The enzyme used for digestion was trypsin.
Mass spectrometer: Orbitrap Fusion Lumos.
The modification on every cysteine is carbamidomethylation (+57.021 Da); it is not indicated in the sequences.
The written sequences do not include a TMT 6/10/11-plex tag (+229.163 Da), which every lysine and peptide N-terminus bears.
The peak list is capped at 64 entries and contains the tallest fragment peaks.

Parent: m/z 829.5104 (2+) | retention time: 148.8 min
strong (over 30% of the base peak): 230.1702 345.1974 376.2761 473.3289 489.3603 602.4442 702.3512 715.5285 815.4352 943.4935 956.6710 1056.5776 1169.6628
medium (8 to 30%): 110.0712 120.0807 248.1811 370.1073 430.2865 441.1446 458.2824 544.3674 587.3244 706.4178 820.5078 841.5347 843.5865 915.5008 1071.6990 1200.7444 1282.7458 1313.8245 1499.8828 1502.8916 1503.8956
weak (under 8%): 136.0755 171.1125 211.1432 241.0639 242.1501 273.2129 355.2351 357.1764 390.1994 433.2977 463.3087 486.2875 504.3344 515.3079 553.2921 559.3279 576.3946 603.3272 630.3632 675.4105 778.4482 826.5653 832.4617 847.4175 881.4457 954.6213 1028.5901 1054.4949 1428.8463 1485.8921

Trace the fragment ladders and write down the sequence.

For precursor m/z 829.5104 and charge 2+: neutral mass 1657.006 Da.

y series, C-terminal end first, starting from the mass of water plus a proton (19.018):
y1 376.2761: +357.2583 = K(+229.16)
y2 489.3603: +113.0842 = L/I
y3 602.4442: +113.0839 = L/I
y4 715.5285: +113.0843 = L/I
y5 843.5865: +128.0580 = Q
y6 956.6710: +113.0845 = L/I
y7 1071.6990: +115.0280 = D
y8 1200.7444: +129.0454 = E
y9 1313.8245: +113.0801 = L/I
Gap from the last y ion to MH+: 344.19 = D with the terminal +229.16

Beginning at a proton (1.007), read the b ions from the N-terminus:
b1 345.1974: +344.1901 = D with the terminal +229.16
b2 458.2824: +113.0850 = L/I
b3 587.3244: +129.0420 = E
b4 702.3512: +115.0268 = D
b5 815.4352: +113.0840 = L/I
b6 943.4935: +128.0583 = Q
b7 1056.5776: +113.0841 = L/I
b8 1169.6628: +113.0852 = L/I
b9 1282.7458: +113.0830 = L/I
The last b ion falls 357.26 short of MH+ minus water, which corresponds to K(+229.16)

Matched to DLEDLQILIK, 1657.007 Da calc. These steps cannot tell L from I.

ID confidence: 99%
Fragment matches:
230.17: whole tag
242.15: internal-LQ
345.20: b(1)
355.24: internal-LQI
357.18: internal-DLQ
376.28: y(1)
430.29: a(2)
458.28: b(2)
489.36: y(2)
559.33: a(3)
587.32: b(3)
602.44: y(3)
702.35: b(4)
715.53: y(4)
815.44: b(5)
820.51: prec-H2O²⁺
826.57: y(5)-NH3
843.59: y(5)
915.50: a(6)
943.49: b(6)
956.67: y(6)
1028.59: a(7)
1056.58: b(7)
1071.70: y(7)
1169.66: b(8)
1200.74: y(8)
1282.75: b(9)
1313.82: y(9)